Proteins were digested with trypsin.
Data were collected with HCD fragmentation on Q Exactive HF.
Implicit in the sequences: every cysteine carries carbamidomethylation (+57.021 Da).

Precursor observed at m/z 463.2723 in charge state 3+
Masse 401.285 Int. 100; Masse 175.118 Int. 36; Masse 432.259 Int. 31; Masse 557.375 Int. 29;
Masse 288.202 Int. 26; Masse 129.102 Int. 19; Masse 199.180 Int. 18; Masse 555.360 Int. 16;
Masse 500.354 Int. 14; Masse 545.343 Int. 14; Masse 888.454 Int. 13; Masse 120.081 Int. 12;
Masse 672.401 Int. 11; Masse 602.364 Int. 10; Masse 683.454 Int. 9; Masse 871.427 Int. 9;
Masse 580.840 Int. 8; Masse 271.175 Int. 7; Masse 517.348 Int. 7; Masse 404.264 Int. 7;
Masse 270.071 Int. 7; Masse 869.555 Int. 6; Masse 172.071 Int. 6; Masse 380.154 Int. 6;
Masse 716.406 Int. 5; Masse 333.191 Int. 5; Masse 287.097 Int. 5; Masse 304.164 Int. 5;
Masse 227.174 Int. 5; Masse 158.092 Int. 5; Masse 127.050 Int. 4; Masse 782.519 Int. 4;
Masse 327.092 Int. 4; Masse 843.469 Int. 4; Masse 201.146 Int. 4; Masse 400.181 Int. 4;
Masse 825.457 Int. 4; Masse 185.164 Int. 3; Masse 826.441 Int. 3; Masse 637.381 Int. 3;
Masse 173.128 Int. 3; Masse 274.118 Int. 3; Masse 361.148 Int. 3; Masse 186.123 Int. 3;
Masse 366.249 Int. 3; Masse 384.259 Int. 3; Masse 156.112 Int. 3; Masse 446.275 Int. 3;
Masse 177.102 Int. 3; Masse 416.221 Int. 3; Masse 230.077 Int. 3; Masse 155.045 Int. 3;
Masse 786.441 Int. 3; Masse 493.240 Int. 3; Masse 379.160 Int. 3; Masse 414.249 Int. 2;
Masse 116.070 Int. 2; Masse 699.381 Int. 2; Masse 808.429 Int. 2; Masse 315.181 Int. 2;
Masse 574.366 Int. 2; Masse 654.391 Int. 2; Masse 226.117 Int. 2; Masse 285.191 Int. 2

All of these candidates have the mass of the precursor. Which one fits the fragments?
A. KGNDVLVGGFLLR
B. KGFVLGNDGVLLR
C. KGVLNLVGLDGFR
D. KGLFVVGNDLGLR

The answer is B.

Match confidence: 99%
Assigned peaks: 120.081 [immonium F] | 158.092 [y1-NH3] | 172.071 [int GN] | 175.118 [y1] | 186.123 [b2] | 201.146 [y3^2] | 230.077 [int ND] | 271.175 [y2-NH3] | 287.097 [int GND] | 288.202 [y2] | 304.164 [int GFV] | 315.181 [b3-H2O] | 333.191 [b3] | 384.259 [y3-NH3] | 400.181 [int LGND] | 401.285 [y3] | 404.264 [a4] | 414.249 [b4-H2O] | 416.221 [b8^2] | 432.259 [b4] | 500.354 [y4] | 517.348 [a5] | 545.343 [b5] | 557.375 [y5] | 574.366 [a6] | 602.364 [b6] | 654.391 [y6-H2O] | 672.401 [y6] | 699.381 [b7-NH3] | 716.406 [b7] | 786.441 [y7] | 825.457 [y8-H2O] | 826.441 [y8-NH3] | 843.469 [y8] | 871.427 [b9-NH3] | 888.454 [b9]
Further peaks fit a co-eluting peptide: LLGSFSVKPVLAR, charge 3, m/z 462.95; its peaks: 227.174 [b2] | 555.360 [y5] | 683.454 [y6] | 782.519 [y7] | 869.555 [y8]